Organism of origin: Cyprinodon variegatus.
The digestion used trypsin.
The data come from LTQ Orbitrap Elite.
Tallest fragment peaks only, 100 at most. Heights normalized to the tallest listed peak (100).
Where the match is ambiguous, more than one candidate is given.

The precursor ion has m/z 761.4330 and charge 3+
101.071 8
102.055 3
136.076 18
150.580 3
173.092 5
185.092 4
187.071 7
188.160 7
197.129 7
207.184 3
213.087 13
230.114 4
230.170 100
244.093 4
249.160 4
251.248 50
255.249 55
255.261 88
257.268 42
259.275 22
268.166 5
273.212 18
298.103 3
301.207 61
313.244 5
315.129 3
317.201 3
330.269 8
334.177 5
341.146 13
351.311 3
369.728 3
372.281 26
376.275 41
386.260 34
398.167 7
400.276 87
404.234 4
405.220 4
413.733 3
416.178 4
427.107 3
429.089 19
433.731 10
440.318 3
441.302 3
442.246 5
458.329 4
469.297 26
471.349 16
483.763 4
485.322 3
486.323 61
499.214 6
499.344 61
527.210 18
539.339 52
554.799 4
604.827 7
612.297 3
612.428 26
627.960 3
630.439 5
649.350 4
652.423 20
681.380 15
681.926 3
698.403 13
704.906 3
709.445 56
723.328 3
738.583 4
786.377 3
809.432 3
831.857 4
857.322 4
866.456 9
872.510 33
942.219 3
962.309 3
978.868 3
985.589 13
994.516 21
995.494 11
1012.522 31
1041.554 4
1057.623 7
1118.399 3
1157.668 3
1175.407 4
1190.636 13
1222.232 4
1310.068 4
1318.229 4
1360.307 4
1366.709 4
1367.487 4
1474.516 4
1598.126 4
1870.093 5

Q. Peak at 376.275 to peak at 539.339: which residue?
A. The gap equals 163.064 and corresponds to tyrosine (Y), which has a residue mass of 163.063.

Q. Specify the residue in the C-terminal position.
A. K, lysine.

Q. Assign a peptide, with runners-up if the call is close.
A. QK[+229.1629]PDQGELTALYGLYK[+229.1629]
Estimated confidence: very strong, 99%
Lower-ranked matches: n/a

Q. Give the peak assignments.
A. {"376.275": "y1", "539.339": "y2", "652.423": "y3", "709.445": "y4", "872.510": "y5", "985.589": "y6", "1157.668": "y8", "486.323": "b2", "698.403": "b4", "413.733": "b5++", "442.246": "b6++", "1012.522": "b7", "649.350": "b10++", "469.297": "b2-NH3", "681.380": "b4-NH3", "809.432": "b5-NH3", "405.220": "b5-NH3++", "866.456": "b6-NH3", "433.731": "b6-NH3++", "994.516": "b7-H2O", "995.494": "b7-NH3", "554.799": "b8-NH3++", "604.827": "b9-H2O++", "101.071": "a1", "458.329": "a2", "315.129": "int(QGE)", "334.177": "int(LYG)", "341.146": "int(PDQ)", "398.167": "int(PDQG)", "527.210": "int(PDQGE)", "102.055": "imm E", "136.076": "imm Y", "230.170": "cleaved tag"}

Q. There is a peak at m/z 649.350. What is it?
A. The peak at m/z 649.350 is the ion b10++, which here means the first 10 residues (QKPDQGELTA), charge 2+.

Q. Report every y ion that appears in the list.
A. y1, y2, y3, y4, y5, y6 and y8.

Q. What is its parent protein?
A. Diazepam binding inhibitor, acyl-CoA binding protein (A0A3Q2GR28), residues 17 to 32.

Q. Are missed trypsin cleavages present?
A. None present.